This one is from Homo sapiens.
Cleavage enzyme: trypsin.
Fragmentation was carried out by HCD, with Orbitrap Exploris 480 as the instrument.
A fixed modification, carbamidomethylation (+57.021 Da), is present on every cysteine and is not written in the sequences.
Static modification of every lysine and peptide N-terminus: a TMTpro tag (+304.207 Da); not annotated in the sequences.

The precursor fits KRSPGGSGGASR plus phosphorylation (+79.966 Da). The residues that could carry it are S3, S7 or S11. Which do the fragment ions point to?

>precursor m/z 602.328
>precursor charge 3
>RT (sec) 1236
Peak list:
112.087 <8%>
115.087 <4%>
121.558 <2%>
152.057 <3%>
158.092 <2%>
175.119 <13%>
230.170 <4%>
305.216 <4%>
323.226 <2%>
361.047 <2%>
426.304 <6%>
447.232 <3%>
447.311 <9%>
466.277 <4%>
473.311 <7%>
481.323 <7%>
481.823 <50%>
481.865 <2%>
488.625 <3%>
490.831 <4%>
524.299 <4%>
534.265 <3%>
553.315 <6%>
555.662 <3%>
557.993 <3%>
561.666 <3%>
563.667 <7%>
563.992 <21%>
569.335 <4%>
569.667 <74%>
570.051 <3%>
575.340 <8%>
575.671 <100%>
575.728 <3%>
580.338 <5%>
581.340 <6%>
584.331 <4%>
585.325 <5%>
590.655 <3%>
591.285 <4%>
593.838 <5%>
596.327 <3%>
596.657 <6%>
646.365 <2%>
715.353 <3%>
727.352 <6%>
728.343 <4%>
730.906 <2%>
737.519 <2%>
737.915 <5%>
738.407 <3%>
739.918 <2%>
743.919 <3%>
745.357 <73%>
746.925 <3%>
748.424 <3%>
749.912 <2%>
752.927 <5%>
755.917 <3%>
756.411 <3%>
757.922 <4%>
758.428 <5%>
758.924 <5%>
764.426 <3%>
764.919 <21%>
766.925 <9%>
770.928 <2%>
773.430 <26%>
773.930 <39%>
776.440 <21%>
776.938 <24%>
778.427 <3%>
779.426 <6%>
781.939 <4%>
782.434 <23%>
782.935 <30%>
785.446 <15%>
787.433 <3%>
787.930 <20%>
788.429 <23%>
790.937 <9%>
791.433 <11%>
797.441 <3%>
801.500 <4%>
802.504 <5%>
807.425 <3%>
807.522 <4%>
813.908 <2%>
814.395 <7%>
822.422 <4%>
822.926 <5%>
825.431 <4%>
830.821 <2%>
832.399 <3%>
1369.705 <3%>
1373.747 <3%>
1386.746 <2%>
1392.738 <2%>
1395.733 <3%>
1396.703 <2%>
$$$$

Result: site S3, KRS[+79.9663]PGGSGGASR. Looking at y6 at 534.265, y7 at 591.285 and y9 at 745.357, the match is with S3, not with S7. Putting the modification on S3 matches y5 at 447.232, y7 at 591.285 and y9 at 745.357; putting it on S11 does not.

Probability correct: 0.99
Explained peaks: y1 175.119; y5 447.232; y6 534.265; y7 591.285; y9 745.357; b1 737.519; b2++ 447.311; y1-NH3 158.092; y9-H2O 727.352; y9-NH3 728.343; b3-H3PO4++ 481.823; b11-NH3++ 807.425; prec-H3PO4+++ 569.667; prec-H2O+++ 596.327; prec-NH3+++ 596.657; Imm-R-NH3 112.087; cleaved tag 305.216